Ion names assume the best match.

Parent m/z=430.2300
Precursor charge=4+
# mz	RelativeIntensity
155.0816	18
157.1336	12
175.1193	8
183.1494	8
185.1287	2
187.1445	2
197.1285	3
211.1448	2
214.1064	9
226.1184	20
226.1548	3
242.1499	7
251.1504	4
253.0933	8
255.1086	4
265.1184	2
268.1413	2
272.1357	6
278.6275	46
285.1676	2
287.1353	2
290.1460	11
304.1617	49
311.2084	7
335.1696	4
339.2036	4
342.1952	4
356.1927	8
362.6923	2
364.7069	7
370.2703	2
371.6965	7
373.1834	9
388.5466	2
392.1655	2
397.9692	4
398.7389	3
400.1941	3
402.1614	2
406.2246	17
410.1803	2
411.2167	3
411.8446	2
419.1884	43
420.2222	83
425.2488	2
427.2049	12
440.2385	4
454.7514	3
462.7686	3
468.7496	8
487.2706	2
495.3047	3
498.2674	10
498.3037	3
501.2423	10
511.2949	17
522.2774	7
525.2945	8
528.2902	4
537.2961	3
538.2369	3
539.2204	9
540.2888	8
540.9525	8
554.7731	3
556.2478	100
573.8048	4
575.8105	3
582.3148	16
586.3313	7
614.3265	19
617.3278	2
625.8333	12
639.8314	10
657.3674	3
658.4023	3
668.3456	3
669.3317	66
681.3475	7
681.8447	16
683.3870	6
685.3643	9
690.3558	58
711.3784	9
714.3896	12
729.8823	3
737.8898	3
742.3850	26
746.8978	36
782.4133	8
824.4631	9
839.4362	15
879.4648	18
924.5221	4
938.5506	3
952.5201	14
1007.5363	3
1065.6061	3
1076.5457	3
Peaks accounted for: b2 155.0816; int. AL-CO 157.1336; int. PL-CO 183.1494; int. AL 185.1287; int. PL 211.1448; b3 226.1184; int. GAL 242.1499; int. LH 251.1504; int. HD 253.0933; int. DR 272.1357; y4++ 278.6275; int. RQ 285.1676; y2-NH3 287.1353; y2 304.1617; a4 311.2084; y5++ 335.1696; b4 339.2036; b7++ 356.1927; int. TDR 373.1834; y9+++ 388.5466; int. DRQ 400.1941; y3-NH3 402.1614; b8-H2O++ 411.2167; y3 419.1884; b8++ 420.2222; y7++ 440.2385; b9++ 468.7496; int. RQPL 495.3047; y12+++ 498.2674; int. TDRQ 501.2423; int. LHDR 522.2774; b10++ 525.2945; y4-H2O 538.2369; y4-NH3 539.2204; y14+++ 540.9525; y4 556.2478; y9-NH3++ 573.8048; y9++ 582.3148; y10++ 639.8314; y5 669.3317; y11-H2O++ 681.3475; y11-NH3++ 681.8447; a7 683.3870; y11++ 690.3558; b7 711.3784; y12-H2O++ 737.8898; y12++ 746.8978; y6 782.4133; b8 839.4362; y7 879.4648; y8 1007.5363
Likeliest peptide: PGALTDRQPLLHDRE, confident, 99%
Calculated mass: 1716.8907 Da
Mass error: +0.1 ppm
Share of listed intensity explained: 73%
Cleavages seen: 13 of 14
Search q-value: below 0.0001
Source protein: Lysosomal membrane ascorbate-dependent ferrireductase CYB561A3 (Cyb561a3, Q6P1H1)
Position in protein: 228-242
Species: Mus musculus
Observed mass: 1716.891 Da
Order not shown by the fragments: R14-E15

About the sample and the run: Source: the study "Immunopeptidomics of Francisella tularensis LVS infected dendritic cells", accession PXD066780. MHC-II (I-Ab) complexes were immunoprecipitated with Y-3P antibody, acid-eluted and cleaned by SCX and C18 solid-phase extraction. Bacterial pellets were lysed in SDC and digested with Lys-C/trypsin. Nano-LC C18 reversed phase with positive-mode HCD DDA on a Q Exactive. Note that the peptides were measured with no protease digestion. MS instrument: Q Exactive.